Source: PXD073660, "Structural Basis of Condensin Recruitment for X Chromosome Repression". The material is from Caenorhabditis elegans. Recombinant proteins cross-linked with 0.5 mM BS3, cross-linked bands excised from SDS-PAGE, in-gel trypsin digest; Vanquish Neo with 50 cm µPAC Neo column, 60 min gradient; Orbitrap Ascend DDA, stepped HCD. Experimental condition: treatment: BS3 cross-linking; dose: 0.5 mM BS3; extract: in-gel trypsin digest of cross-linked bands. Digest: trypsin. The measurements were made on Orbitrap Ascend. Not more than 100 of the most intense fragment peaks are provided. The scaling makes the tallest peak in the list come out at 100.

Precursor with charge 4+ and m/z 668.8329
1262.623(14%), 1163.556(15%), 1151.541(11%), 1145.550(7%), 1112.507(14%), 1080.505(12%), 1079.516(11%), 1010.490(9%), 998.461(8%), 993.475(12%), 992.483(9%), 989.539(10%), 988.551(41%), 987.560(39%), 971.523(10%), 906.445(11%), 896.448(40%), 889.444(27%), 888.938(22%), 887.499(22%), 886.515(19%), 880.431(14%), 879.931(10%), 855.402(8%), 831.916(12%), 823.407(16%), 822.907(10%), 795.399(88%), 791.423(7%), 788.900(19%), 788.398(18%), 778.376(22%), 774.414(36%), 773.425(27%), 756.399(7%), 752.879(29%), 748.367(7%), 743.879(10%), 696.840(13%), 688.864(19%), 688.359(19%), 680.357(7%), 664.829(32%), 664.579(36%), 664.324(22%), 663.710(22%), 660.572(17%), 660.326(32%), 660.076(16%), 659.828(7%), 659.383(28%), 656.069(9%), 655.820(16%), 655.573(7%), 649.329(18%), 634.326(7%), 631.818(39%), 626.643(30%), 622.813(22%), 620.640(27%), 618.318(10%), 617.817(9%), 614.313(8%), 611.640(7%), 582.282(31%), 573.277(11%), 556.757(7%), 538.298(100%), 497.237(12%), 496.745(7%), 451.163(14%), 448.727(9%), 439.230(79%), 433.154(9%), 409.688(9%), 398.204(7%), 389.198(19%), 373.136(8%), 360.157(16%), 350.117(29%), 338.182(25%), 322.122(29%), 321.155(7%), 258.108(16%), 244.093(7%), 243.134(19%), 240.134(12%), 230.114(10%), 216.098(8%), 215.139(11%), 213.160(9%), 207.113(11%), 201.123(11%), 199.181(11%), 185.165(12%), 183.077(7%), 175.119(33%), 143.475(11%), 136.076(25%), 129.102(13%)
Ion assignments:
- y1 +R, 175.12
- y2 +Y, 338.18
- y3 +T, 439.23
- y4 +V, 538.30
- y6 +QE, 795.40
- y6^2, 398.20
- y7 +T, 896.45
- y7^2, 448.73
- y8 +N, 1010.49
- b6, 791.42
- b9 +DQE, 1163.56
- b9^2, 582.28
- b10 +V, 1262.62
- b10^2, 631.82
- b11^2 +I, 688.36
- b12^2 +E, 752.88
- b13^2 +A, 788.40
- b14^2 +S, 831.92
- b15^2 +N, 888.94
- b16^3 +T, 626.64
- y2-NH3, 321.16
- y5-H2O, 649.33
- y6-NH3, 778.38
- y6-H2O^2, 389.20
- y8-H2O, 992.48
- y8-H2O^2, 496.75
- y8-NH3^2, 497.24
- y9-H2O, 1079.52
- y9-NH3, 1080.51
- y10-NH3, 1151.54
- y12-H2O^2, 696.84
- b2-H2O, 240.13
- b6-H2O, 773.43
- b9-H2O, 1145.55
- b9-H2O^2, 573.28
- b10-H2O^2, 622.81
- b12-H2O^2, 743.88
- b14-H2O^2, 822.91
- b14-NH3^2, 823.41
- b15-H2O^2, 879.93
- b15-NH3^2, 880.43
- precursor-H2O^4, 664.32
- precursor-NH3^4, 664.58
- internal-VI-CO, 185.17
- internal-VT, 201.12
- internal-VI, 213.16
- internal-EL-CO, 215.14
- internal-NT, 216.10
- internal-TQ, 230.11
- internal-EL, 243.13
- internal-DQ, 244.09
- internal-QE, 258.11
- internal-DQE, 373.14
- Y immonium, 136.08
- precursor-NH3^4 isotope, 664.83
- b11^2 isotope, 688.86
- b13^2 isotope, 788.90
- b15^2 isotope, 889.44
Proposed peptide: [Acetyl]-SKKYELDQEVIEASNTQEVTYR (85%); alternatively none of these (15%)
Modifications: acetylation on the N-terminus
Molecular formula: C115H182N30O43
Protein match: Chromosome condensation protein dpy-27 (dpy-27, P48996)
Taxon: Caenorhabditis elegans
Order taken from the database: S1-L6, D7-E9, Q17-E18